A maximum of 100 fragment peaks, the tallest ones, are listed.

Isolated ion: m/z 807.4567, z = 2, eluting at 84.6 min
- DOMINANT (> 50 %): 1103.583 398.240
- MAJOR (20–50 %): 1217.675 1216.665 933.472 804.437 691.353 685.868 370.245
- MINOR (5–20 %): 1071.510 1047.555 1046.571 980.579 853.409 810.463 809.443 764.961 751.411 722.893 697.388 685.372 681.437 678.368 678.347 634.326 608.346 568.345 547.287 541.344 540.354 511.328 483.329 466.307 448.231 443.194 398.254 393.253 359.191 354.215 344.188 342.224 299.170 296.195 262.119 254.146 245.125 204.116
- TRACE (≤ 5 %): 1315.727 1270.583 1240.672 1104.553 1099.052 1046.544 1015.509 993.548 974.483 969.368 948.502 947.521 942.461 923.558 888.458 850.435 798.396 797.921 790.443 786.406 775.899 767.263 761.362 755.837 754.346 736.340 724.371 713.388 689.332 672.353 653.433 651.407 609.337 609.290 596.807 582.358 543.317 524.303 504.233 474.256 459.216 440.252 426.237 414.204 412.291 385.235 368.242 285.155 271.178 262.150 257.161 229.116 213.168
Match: IGAGVIGLELGSVWSR [very high]
Cleavages seen: 10 of 15
Observed mass: 1612.899 Da
Fragment matches:
ion	m/z
y2-NH3	245.125
y2	262.150
a4	271.178
internal GAGV	285.155
b4	299.170
a5	370.245
b5	398.240
y3	448.231
a6	483.329
b6	511.328
a7	540.354
b7	568.345
y5	634.326
a8	653.433
y13-NH3^2	678.368
b8	681.437
y6	691.353
y14-H2O^2	713.388
y7	804.437
b9	810.463
b10	923.558
y8	933.472
b11	980.579
y9	1046.571
y10	1103.583
y11	1216.665
y11 iso1	1217.675
y12	1315.727

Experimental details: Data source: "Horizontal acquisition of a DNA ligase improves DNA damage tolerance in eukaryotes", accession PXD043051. Species of origin: Adineta vaga. Enzyme used for proteolysis: trypsin. Acquisition was done on timsTOF Pro.